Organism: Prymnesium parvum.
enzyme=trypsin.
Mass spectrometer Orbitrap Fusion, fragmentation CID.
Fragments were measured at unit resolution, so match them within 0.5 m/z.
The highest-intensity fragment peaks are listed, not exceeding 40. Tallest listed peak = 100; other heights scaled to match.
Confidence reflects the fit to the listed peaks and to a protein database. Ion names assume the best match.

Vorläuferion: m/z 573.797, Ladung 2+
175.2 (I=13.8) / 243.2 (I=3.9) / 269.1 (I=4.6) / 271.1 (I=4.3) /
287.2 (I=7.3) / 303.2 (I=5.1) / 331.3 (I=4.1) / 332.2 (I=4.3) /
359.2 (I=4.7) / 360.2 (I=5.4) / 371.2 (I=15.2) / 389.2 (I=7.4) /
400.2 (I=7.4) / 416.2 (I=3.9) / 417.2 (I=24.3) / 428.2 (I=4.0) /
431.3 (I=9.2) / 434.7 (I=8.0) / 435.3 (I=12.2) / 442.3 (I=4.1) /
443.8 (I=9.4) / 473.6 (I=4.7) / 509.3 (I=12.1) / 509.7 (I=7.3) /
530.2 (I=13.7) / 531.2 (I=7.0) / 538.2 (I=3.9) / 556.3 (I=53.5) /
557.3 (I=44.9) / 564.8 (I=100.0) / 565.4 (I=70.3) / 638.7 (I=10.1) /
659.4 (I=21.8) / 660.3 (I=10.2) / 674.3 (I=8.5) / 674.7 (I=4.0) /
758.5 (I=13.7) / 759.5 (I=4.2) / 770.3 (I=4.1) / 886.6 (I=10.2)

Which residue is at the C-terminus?
Arginine, written R.

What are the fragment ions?
y1 = 175.2, y2 = 303.2, y3 = 431.3, y4 = 530.2, y5 = 659.4, y6 = 758.5, y7 = 886.6, y7++ = 443.8, y8++ = 509.3, b3 = 389.2, b2-H2O = 243.2, b3-H2O = 371.2, prec-H2O++ = 564.8, y5 13C = 660.3, y6 13C = 759.5

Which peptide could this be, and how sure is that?
EMQVEVQKR - very high

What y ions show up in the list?
y1, y2, y3, y4, y5, y6, y7 and y8.